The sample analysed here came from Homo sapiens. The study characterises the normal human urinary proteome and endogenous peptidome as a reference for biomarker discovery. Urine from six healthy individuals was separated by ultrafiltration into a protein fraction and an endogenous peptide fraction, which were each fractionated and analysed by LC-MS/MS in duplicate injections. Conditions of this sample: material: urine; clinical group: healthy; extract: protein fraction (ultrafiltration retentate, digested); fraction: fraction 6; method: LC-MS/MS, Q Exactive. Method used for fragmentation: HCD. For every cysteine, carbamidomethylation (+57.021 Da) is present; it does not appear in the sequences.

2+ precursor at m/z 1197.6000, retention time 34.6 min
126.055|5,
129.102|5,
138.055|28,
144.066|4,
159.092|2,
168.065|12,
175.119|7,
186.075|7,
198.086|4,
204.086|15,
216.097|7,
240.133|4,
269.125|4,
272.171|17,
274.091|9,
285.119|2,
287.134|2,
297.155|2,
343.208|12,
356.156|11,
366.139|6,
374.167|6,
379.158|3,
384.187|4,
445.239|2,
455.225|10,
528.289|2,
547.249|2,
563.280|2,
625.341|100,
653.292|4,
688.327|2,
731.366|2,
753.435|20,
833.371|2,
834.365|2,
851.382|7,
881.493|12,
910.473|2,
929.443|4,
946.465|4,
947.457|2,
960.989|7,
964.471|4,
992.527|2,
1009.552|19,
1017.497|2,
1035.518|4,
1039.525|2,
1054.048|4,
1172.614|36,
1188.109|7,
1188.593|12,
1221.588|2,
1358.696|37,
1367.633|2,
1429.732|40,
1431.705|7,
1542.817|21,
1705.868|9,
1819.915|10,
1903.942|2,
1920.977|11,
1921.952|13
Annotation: y(1) 175.119, y(2) 272.171, y(3) 343.208, y(5) 528.289, y(6) 625.341, y(7) 753.435, y(8) 881.493, y(9) 1009.552, y(10) 1172.614, y(11) 1358.696, y(12) 1429.732, y(13) 1542.817, y(14) 1705.868, y(9)-NH3 992.527, b(8)-H2O 834.365, b(12)-H2O 1367.633, b(18)-H2O++ 1017.497, precursor-H2O++ 1188.593, int. SQ-H2O 198.086, int. SQ 216.097, int. QAP 297.155, W immonium 159.092
Proposed peptide: [Acetyl]-ASQSVSSYLAWYQQKPGQAPR
Match confidence: firm
Alternative assignments: nothing close
PTMs: acetylation on the N-terminus
Molecular formula: C107H160N30O33
Stretches of unproven order: A1-S7, G17-Q18